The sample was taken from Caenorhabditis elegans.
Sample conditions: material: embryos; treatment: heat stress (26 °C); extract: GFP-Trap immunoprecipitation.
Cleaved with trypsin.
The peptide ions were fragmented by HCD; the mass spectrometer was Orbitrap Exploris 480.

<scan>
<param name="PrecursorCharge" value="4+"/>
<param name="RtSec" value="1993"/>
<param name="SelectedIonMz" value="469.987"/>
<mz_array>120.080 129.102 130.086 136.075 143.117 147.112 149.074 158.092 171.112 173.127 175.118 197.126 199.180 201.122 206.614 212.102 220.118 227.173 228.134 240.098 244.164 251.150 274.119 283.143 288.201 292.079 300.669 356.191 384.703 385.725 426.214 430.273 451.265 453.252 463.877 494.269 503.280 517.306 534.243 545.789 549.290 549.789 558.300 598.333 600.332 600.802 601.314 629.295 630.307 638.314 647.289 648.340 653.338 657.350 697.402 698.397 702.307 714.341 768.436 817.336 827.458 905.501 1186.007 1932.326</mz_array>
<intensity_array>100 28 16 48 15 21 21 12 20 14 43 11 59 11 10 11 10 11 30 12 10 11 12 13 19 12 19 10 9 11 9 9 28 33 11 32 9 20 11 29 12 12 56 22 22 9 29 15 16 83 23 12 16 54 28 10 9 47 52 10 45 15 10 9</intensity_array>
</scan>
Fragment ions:
120.08: Imm-F
768.44: y6
136.08: Imm-Y
175.12: y1
453.25: y7^2+
228.13: b2
601.31: y10-NH3^2+
545.79: y9^2+
697.40: y5
451.27: y3
598.33: y4
288.20: y2
653.34: y11^2+
905.50: y7
158.09: y1-NH3
356.19: b3
Best hit: VQQTDSQNAHAVFYLR (confidence 0.99)
Modifications: none
Chemical formula: C82H125N25O26
Calculated monoisotopic mass: 1875.9228 Da
Matched intensity: 36%
Backbone bonds with an ion: 11 of 15
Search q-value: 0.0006